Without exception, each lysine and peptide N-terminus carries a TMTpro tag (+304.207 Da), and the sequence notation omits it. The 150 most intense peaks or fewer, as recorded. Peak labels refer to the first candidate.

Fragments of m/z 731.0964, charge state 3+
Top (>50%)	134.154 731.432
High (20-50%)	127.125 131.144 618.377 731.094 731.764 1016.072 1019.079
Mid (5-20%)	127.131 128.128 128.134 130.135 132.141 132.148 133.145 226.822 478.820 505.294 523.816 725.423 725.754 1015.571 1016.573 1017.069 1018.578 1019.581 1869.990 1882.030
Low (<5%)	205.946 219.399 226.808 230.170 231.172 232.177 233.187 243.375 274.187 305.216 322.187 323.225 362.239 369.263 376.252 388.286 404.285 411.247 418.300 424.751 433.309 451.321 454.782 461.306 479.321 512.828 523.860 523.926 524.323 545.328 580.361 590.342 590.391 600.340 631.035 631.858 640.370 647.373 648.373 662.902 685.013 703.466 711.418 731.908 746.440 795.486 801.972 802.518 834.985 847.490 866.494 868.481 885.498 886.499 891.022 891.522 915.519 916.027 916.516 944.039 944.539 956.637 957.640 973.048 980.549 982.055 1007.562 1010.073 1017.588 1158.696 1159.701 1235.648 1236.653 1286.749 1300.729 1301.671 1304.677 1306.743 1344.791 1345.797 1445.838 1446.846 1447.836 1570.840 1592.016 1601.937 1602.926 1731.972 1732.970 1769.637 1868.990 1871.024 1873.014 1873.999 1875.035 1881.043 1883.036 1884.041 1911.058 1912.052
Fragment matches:
274.187	y2
411.247	y3
956.637	y5
478.820	y5++
1158.696	y7
1344.791	y9
1445.838	y10
1601.937	y12
915.519	y14++
362.239	b1
461.306	b2
590.342	b3
647.373	b4
746.440	b5
847.490	b6
1235.648	b10
891.022	b12++
916.516	b7-H2O
1015.571	b8-H2O
433.309	a2
725.423	p-NH3+++
731.094	p+++
305.216	intact tag
127.125	reporter ion
127.131	reporter ion
128.128	reporter ion
128.134	reporter ion
130.135	reporter ion
131.144	reporter ion
132.141	reporter ion
132.148	reporter ion
133.145	reporter ion
134.154	reporter ion
479.321	y5++ isotope
648.373	b4 isotope
725.754	p-NH3+++ isotope
891.522	b12++ isotope
916.027	y14++ isotope
957.640	y5 isotope
1016.573	b8-H2O isotope
1159.701	y7 isotope
1236.653	b10 isotope
1345.797	y9 isotope
1446.846	y10 isotope
Best match: GVEGVTSVSDKLHVR (99%)
Mods: only the fixed ones
Elemental formula: C83[13C]14H165N23[15N]4O29
Calculated monoisotopic mass: 2190.2618 Da
Mass error: +2.6 ppm
Bonds covered: 10 of 14
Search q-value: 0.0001
Order not shown by the fragments: S7-V8, S9-D10, K11-L12, V14-R15

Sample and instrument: Digestion protease: trypsin. Tandem mass spectra were obtained on Orbitrap Fusion Lumos.